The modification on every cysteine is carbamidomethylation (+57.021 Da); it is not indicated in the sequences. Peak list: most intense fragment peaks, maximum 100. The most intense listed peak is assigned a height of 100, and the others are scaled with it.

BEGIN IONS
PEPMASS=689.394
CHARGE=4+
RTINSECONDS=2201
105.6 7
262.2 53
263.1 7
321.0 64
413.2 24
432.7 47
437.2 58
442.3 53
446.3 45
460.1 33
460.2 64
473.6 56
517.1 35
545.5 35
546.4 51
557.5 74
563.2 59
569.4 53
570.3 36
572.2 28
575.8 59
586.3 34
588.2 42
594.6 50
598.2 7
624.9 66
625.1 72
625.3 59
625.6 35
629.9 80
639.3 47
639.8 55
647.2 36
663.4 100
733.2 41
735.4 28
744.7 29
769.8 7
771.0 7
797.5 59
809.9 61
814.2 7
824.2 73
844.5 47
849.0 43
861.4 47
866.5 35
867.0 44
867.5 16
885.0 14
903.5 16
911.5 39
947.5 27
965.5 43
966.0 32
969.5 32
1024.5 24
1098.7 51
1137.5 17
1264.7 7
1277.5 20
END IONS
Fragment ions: 824.2: y8 | 809.9: y15²⁺ | 569.4: b13²⁺ | 639.3: y6 | 966.0: b20²⁺ | 413.2: y8²⁺ | 1277.5: y12 | 1137.5: y23²⁺ or b13 | 1264.7: y26²⁺
Best match: IIPASTGAAKAVGKVIPELNGKLTGMAF [60%]
Measured neutral mass: 2753.547 Da

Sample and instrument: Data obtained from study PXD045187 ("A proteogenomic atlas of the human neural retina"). Taxonomy: Homo sapiens. Recorded for this sample: material: neural retina; clinical group: healthy (no visual impairment). The peptides result from digestion with chymotrypsin. Analysis was carried out on timsTOF Pro 2. Fragment masses are of low resolution, good to about 0.5 m/z.